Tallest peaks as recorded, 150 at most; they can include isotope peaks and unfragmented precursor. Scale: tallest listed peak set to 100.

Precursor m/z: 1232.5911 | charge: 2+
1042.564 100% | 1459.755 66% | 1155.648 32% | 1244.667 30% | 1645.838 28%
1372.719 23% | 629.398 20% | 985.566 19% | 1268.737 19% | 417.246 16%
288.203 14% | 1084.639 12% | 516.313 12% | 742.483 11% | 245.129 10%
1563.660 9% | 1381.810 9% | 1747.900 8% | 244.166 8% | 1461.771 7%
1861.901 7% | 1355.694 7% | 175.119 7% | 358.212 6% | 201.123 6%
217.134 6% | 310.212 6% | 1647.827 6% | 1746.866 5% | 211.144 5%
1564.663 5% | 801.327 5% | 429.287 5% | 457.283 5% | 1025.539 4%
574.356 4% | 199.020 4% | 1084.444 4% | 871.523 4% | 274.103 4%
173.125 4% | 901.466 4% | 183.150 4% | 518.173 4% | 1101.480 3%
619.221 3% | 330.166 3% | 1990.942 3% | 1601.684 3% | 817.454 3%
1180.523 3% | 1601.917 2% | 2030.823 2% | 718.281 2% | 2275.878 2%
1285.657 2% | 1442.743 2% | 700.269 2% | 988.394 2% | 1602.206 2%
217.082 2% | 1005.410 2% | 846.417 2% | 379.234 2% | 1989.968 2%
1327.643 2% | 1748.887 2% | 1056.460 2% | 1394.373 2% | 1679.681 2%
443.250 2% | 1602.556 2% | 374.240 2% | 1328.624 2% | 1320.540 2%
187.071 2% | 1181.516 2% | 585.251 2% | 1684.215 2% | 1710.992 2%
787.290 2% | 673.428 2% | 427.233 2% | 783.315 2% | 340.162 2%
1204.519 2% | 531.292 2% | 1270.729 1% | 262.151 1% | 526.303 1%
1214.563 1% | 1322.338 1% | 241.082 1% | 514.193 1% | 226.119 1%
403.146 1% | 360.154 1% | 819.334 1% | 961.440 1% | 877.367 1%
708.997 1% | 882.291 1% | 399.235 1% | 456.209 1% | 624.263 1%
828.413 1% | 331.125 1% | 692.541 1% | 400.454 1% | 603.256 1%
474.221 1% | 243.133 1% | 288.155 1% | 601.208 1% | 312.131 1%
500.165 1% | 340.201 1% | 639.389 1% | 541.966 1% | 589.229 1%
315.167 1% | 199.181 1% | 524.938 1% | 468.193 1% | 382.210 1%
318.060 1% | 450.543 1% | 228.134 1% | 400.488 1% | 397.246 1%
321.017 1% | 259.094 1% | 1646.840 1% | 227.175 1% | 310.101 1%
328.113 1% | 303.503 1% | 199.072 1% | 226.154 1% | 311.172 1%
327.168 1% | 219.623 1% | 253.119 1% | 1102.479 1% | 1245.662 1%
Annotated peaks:
173.125: a2
175.119: y1
187.071: internal GE
199.072: internal DT-H2O
199.181: internal LL-CO
201.123: b2
217.082: internal DT
227.175: internal LL
241.082: internal EE-H2O
243.133: internal EL
259.094: internal EE
274.103: internal SGE
288.155: b3
288.203: y2
327.168: b4-H2O
399.235: y3-H2O
403.146: internal SGEE
417.246: y3
456.209: b5-H2O
474.221: b5
516.313: y4
585.251: b6-H2O
603.256: b6
629.398: y5
700.269: b7-H2O
718.281: b7
742.483: y6
801.327: b8-H2O
819.334: b8
871.523: y7
985.566: y8
1005.410: b9
1084.639: y9
1244.667: y10
1245.662: y10 iso1
1355.694: y11-NH3
1372.719: y11
1442.743: y12-NH3
1459.755: y12
1645.838: y13
1646.840: y13 iso1
1746.866: y14
1861.901: y15
1990.942: y16
Possible peptides: {"SLSGEEDTWSQC(+57.02)VNELLVELR": "confident, 99%"}
Modified residues: carbamidomethylation on C12
Chemical formula: C104H166N28O39S
Matched intensity: 46%
Cleavages seen: 18 of 20
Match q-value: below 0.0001
Measured neutral mass: 2463.168 Da
Residues whose order the peaks leave open: S1-L2, G4-E5
Probable second peptide in the scan: FPIVSIEDPFDQDDWETWPK, charge 2, m/z 1232.57; its peaks: y2 244.166, b2 245.129, b3 358.212, b4 457.283, y4 531.292, y6 846.417, b8 901.466, y7 961.440, y9 1204.519

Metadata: The analysed material came from Schistosoma mansoni. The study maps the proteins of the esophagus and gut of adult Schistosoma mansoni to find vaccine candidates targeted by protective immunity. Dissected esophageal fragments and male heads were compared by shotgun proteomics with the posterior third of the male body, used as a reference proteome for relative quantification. Sample details: material: esophageal fragment; time: adult, 45 days after mouse infection. Proteolysis was carried out with trypsin.